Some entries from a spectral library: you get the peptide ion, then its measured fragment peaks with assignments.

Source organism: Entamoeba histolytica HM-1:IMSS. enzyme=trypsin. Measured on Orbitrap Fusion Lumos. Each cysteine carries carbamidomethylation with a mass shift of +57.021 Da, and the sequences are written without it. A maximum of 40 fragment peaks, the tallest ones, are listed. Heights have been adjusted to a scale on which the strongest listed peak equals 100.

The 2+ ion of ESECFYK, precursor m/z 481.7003
101.0708 24
102.0548 71 a1
120.0806 26 F immonium
126.0548 37
129.1021 69 y1-H2O
130.0861 44 y1-NH3
133.0429 70 C(cam) immonium
136.0756 38 Y immonium
147.1127 80 y1
170.0924 14
171.0763 64
175.1188 52
181.0606 15
189.0869 13 a2
198.0872 19
199.0713 47 b2-H2O
272.0699 11
283.1441 12
288.2031 36
308.1064 12
310.1760 65 y2
341.0912 20
345.1404 12
383.1197 12
390.1655 11
401.2870 38
457.2447 37 y3
472.3240 59
472.7346 100
474.1285 20
587.3504 68
617.2744 43 y4
649.3546 14
657.2646 12
720.3918 21
728.3054 22 y5-H2O
746.3146 19 y5
747.3831 45
833.3491 17 y6
834.4125 27
How sure: 0.99

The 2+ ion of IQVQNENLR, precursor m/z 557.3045
120.0806 17
129.1021 10
130.0861 5
131.1177 40
133.0429 5
136.0756 10
175.1186 20 y1
183.1127 12
200.1394 7 QV-CO internal
211.1077 6
212.1028 6
225.1233 13 b2-NH3
228.1342 9 QV internal
242.1499 47 b2
244.2131 10
249.1234 6
300.2029 5
398.1667 5
402.2453 6 y3
407.7061 12
456.2327 30
491.7557 14 y8-H2O++
523.2761 6
531.2868 5 y4
534.3027 27
645.3307 25 y5
755.3784 5 y6-H2O
756.3633 9 y6-NH3
773.3884 41 y6
814.4038 12
836.3961 5
837.4099 12
838.4105 16
839.4133 23
872.4566 100 y7
911.4556 7
981.5456 5
983.4879 15 y8-NH3
999.4422 14
1000.5143 6 y8
How sure: 0.99

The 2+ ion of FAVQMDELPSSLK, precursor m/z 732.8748
159.0916 7
167.0814 5
171.1127 8 AV internal
173.1284 23 SL-CO internal
175.1189 7
186.0872 6
191.1179 50 a2
201.1235 11 SL internal
211.1078 7
219.1128 99 b2
228.1344 30 VQ internal
244.1659 10
244.2132 60
245.0770 11 DE internal
254.1135 6
260.1970 7 y2
273.1598 7
299.1716 8 AVQ internal
300.2032 21
318.1812 14 b3
335.2082 5
347.2291 7 y3
367.1978 5
376.1165 5 MDE internal
385.2086 7 LPSS internal
434.2615 5 y4
446.2401 7 b4
487.1494 7
513.3030 7 y5-H2O
531.3135 100 y5
565.2812 20 y10-H2O++
644.3982 21 y6
755.4276 5 y7-H2O
773.4398 17 y7
888.4670 45 y8
1019.5065 74 y9
1129.5533 9 y10-H2O
1130.5397 30 y10-NH3
1147.5657 32 y10
1246.6357 15 y11
How sure: 0.99

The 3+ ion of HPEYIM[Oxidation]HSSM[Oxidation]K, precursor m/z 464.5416
147.1127 30 y1
156.2641 10
175.1189 14
199.1079 19
223.0636 12
227.1030 19
235.1194 24 b2
286.2389 10
343.0161 18
359.0282 25
360.0311 25
361.0261 100
397.5238 13
404.2128 18 y4-CH4SO
422.2119 11
431.0885 33
432.0881 38
433.7589 42
443.2088 19 prec-CH4SO+++
468.2106 16 y4
527.2242 21 b4
541.2764 14 y5-CH4SO
595.7822 12
622.3010 11 b5-H2O
624.3093 12
640.3095 17 b5
663.8664 9
682.2190 11
688.3040 20 y6-CH4SO
698.8340 10
827.4396 16
964.4520 11 y8-CH4SO
How sure: 0.99

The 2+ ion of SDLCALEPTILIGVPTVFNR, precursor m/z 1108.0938
175.1189 3 y1
232.0749 5 CA internal
244.2132 5
274.1217 4 LC internal
312.1926 3 PTI internal
316.1504 6 b3
343.1250 3
345.1591 10 LCA internal
385.1717 3
425.2757 3 PTIL internal
434.1334 3
436.2299 6 y3
456.2111 4
460.1859 3 DLCA internal
474.2013 5 CALE internal
476.1810 4 b4
519.2229 4 a5
529.2070 6 b5-H2O
547.2180 15 b5
632.3071 5 a6
642.2914 4 b6-H2O
658.2509 3
660.3021 10 b6
676.2608 7
716.3726 3 y6-NH3
733.3984 41 y6
771.3363 3 b7-H2O
789.3433 8 b7
832.4661 4 y7
889.4886 29 y8
1002.5737 13 y9
1115.6552 20 y10
1228.7419 4 y11
1329.7903 3 y12
1408.8380 3 y13-H2O
1409.8262 3 y13-NH3
1426.8413 100 y13
1555.8846 22 y14
1668.9669 9 y15
1740.0010 4 y16
How sure: 0.99

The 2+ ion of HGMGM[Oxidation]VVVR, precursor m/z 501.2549
110.0712 100 H immonium
120.0806 8
129.1021 25
130.0863 12
136.0756 14
138.0663 5
147.1127 17
167.0927 8 a2
169.0975 5
173.1287 6
175.1189 26 y1
187.1078 10
187.1442 7
195.0876 32 b2
215.1034 5
221.1451 6
244.2132 23
257.1609 6 y2-NH3
258.1452 6
260.1971 5
267.1164 8
288.2029 18
289.2065 21
300.2030 19
308.1181 6 b3-H2O
397.2931 5
459.2311 14
460.2512 9
469.2557 56 prec-CH4SO++
485.3122 5
492.2491 5 prec-H2O++
612.3831 13 y6-CH4SO
676.3795 5 y6
743.4214 21 y7-CH4SO
787.4042 14
800.4432 55 y8-CH4SO
807.4188 8 y7
864.4393 15 y8
880.4868 4
902.4277 36
How sure: 0.98